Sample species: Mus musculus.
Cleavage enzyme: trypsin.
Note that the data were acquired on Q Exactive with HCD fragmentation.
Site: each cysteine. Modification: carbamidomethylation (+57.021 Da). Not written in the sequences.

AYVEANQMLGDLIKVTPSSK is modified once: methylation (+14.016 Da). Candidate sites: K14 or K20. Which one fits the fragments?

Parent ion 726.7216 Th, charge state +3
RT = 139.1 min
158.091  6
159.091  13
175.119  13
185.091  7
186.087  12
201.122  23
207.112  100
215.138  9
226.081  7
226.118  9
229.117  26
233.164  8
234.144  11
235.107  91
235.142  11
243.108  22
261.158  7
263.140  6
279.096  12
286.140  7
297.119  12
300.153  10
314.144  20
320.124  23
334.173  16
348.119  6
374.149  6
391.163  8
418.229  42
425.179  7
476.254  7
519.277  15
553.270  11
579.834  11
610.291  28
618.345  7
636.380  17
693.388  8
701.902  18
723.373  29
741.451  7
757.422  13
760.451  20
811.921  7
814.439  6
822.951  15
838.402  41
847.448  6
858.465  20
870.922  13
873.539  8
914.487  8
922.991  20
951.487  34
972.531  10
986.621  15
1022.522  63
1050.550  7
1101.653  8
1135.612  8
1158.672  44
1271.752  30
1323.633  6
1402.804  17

Localization to K14 is in line with y2 at 234.144, y4 at 418.229 and y5 at 519.277; localization to K20 is not. With the modification at K14, the peptide reads AYVEANQMLGDLIK[Methyl]VTPSSK.

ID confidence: highly likely
Matched peaks: internal AN-CO 158.091, internal PS 185.091, internal AN 186.087, internal VT 201.122, a2 207.112, internal VE 229.117, y2 234.144, b2 235.107, internal YV-CO 235.142, internal NQ 243.108, internal YV 263.140, internal LGD 286.140, internal VEA 300.153, internal ANQ 314.144, b3 334.173, internal NQM 374.149, y4 418.229, y5 519.277, y11^2 579.834, y6 618.345, y12^2 636.380, y13-NH3^2 693.388, y13^2 701.902, y14-NH3^2 757.422, y7 760.451, y15-NH3^2 814.439, y15^2 822.951, y16^2 858.465, y8 873.539, y17-NH3^2 914.487, y17^2 922.991, y18^2 972.531, y9 986.621, y10 1101.653, y11 1158.672, y12 1271.752, y13 1402.804